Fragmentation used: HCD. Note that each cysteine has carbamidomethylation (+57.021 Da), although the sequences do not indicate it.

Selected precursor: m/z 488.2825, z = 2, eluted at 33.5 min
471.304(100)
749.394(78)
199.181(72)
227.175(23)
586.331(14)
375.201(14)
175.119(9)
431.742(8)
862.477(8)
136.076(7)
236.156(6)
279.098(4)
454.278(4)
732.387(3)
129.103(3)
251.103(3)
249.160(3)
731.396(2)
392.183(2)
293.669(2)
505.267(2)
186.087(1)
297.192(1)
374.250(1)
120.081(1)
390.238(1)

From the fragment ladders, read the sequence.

Precursor m/z 488.2825 at 2+ works out to 974.550 Da neutral mass.

y series, C-terminal residue first, counted from water plus a proton (19.018):
y1 175.119: +156.101 = R
y3 374.250: +199.131 = a gap that may be A + K (this step gives no order)
y4 471.304: +97.054 = P
y5 586.331: +115.027 = D
y6 749.394: +163.063 = Y
y7 862.477: +113.083 = L/I
Delta mass, final y ion to intact peptide (MH+): 113.08 = L/I

b-ion series, N-terminus onward, starting at 1.007 (a proton):
b2 227.175: +226.168 = tentatively L/I + L/I
b3 390.238: +163.063 = Y
b4 505.267: +115.029 = D

Putting the steps together: LLYDP[199.131 Da]R. This is not a full sequence. Any L could be I.

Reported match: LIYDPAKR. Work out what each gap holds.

199.131 Da is AK, whose residues add up to 199.132.
Whole peptide: calculated 974.555 Da, measured 974.550.

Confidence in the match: almost certain
Matched peaks:
- imm(Y), 136.08
- y1, 175.12
- a2, 199.18
- b2, 227.18
- y4++, 236.16
- int(YD-CO), 251.10
- int(YD), 279.10
- y5++, 293.67
- int(PAK), 297.19
- y3, 374.25
- y6++, 375.20
- b3, 390.24
- int(IYD), 392.18
- y7++, 431.74
- y4-NH3, 454.28
- y4, 471.30
- b4, 505.27
- y5, 586.33
- y6, 749.39
- y7, 862.48